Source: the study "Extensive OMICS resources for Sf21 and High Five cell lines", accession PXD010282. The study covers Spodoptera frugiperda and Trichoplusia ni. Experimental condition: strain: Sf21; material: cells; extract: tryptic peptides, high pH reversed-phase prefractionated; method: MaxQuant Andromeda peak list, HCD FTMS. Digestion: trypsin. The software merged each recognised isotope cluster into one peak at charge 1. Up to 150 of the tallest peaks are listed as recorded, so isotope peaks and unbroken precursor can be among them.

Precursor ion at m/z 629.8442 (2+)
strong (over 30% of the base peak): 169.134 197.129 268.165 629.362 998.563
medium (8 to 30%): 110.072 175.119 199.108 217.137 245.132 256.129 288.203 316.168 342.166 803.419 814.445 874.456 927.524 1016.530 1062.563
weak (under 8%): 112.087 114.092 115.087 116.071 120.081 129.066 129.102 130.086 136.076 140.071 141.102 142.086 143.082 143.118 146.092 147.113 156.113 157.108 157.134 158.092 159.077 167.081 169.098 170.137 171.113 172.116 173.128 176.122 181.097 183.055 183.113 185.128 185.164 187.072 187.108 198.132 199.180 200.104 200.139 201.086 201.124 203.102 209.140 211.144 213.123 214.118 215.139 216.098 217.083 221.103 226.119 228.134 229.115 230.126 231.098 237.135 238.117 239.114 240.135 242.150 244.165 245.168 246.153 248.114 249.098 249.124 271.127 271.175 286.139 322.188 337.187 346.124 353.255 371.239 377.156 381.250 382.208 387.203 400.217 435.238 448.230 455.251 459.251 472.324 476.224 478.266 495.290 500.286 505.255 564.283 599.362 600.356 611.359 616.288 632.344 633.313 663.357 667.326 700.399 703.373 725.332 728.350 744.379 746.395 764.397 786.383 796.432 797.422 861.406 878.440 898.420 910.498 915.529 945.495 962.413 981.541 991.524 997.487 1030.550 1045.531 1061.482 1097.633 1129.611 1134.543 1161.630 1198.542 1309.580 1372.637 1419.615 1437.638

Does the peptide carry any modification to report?
Yes. Modification list: oxidation on M10.

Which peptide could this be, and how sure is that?
PVALNTVELM[Oxidation]R, 98%

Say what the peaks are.
112.09 imm R-NH3 | 157.11 y(1)-H2O | 158.09 y(1)-NH3 | 169.13 a(2) | 170.14 a(2) 13C | 175.12 y(1) | 176.12 y(1) 13C | 197.13 b(2) | 198.13 b(2) 13C | 268.17 b(3) | 353.26 a(4) | 371.24 y(3)-CH4SO | 381.25 b(4) | 400.22 ALNT internal | 435.24 y(3) | 478.27 b(5)-NH3 | 495.29 b(5) | 500.29 y(4)-CH4SO | 564.28 y(4) | 700.40 y(6)-CH4SO | 764.40 y(6) | 814.45 y(7)-CH4SO | 861.41 y(7)-NH3 | 878.44 y(7) | 927.52 y(8)-CH4SO | 991.52 y(8) | 998.56 y(9)-CH4SO | 1045.53 y(9)-NH3 | 1062.56 y(9) | 1097.63 y(10)-CH4SO | 1161.63 y(10)